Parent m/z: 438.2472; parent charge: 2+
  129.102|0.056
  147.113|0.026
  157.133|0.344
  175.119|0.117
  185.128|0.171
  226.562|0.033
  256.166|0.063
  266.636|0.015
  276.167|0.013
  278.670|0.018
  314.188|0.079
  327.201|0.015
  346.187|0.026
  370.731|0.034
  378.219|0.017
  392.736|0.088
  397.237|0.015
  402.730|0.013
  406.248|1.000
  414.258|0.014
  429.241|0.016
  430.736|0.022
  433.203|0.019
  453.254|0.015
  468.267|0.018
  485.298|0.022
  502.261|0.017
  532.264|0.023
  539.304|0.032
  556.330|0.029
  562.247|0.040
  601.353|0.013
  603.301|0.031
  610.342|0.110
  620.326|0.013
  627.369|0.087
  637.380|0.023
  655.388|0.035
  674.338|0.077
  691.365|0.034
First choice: AIAAAM(ox)RR [secure, 99%]
Modified residues: oxidation on M6
Elemental formula: C35H66N14O10S
Precursor mass error: -1.0 ppm
Bond coverage: 5 of 7
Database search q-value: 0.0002
Protein match: Small ribosomal subunit protein uS3 (rpsC, H9UD91)
Residues: 137-144
Organism: Fervidobacterium pennivorans
Precursor neutral mass: 874.480 Da
Order not fixed by the main ion series: A5-R7
Fragment matches: [(406.248, "precursor-CH4SO++"), (157.133, "a2"), (185.128, "b2"), (175.119, "y1"), (627.369, "y6-CH4SO"), (314.188, "y6-CH4SO++"), (674.338, "y6-NH3"), (256.166, "b3"), (370.731, "y7-CH4SO++"), (691.365, "y6"), (603.301, "y5-NH3"), (556.330, "y5-CH4SO"), (346.187, "y6++"), (532.264, "y4-NH3"), (637.380, "b7-CH4SO"), (485.298, "y4-CH4SO"), (429.241, "precursor-H2O++"), (266.636, "y4-NH3++"), (327.201, "b4"), (414.258, "y3-CH4SO"), (402.730, "y7++"), (620.326, "y5")]

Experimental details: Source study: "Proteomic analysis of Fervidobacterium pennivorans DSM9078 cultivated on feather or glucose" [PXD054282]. Biological source: Fervidobacterium pennivorans DSM 9078. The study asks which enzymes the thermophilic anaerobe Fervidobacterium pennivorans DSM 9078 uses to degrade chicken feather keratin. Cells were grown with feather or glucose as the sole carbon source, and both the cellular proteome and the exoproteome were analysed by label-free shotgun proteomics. The sample: strain: DSM 9078; genome: CP003260. The proteins had been digested by trypsin. Recorded on Orbitrap Exploris 480.